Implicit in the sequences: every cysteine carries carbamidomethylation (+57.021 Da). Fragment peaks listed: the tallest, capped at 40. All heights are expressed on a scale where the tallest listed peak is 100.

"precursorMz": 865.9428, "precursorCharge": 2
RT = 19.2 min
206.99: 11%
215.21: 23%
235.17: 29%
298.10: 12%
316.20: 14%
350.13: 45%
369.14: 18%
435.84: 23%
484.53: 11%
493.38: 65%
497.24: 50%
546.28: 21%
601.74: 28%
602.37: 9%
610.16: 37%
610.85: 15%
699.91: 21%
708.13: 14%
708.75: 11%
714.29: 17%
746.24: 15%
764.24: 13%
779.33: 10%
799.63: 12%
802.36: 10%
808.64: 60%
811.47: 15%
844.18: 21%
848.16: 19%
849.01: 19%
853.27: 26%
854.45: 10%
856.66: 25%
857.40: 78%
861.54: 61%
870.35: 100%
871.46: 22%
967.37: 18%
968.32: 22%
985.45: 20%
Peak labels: y4 (497.24); y7 +GCR (870.35); y7++ (435.84); y8 +N[+0.9840] (985.45); y8++ (493.38); y10++ +PH (610.16); y14++ (808.64); b2 +DV (215.21); b3 +T (316.20); b7 (746.24); b8 +N[+0.9840] (861.54); b3-H2O (298.10); y7 iso1 (871.46)
Suggested sequence: DVTPVPHN[+0.9840]GCRPPKR (very high)
PTMs: deamidation on N8 | Formula: C73H119N25O22S | Theoretical neutral mass: 1729.8682 Da | Matched intensity: 48% | Backbone bonds with an ion: 7 of 14 | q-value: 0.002 | Source protein: Small ribosomal subunit protein uS11 (rpsK, P04969) | Position in protein: 114-128 | Species: Bacillus subtilis | Neutral mass: 1729.871 Da | Order not fixed by the main ion series: P4-V5, P6-H7, G9-R11, P12-R15

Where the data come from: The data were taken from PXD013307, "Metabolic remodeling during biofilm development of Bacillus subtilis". The sample was obtained from Bacillus subtilis subsp. subtilis NCIB 3610 = ATCC 6051 = DSM 10. The sample: strain: NCIB 3610; material: pellicle biofilm cells; time: 28 h. The digestion used trypsin. Fragmentation used: HCD. Expect fragment mass errors of up to 0.5 m/z.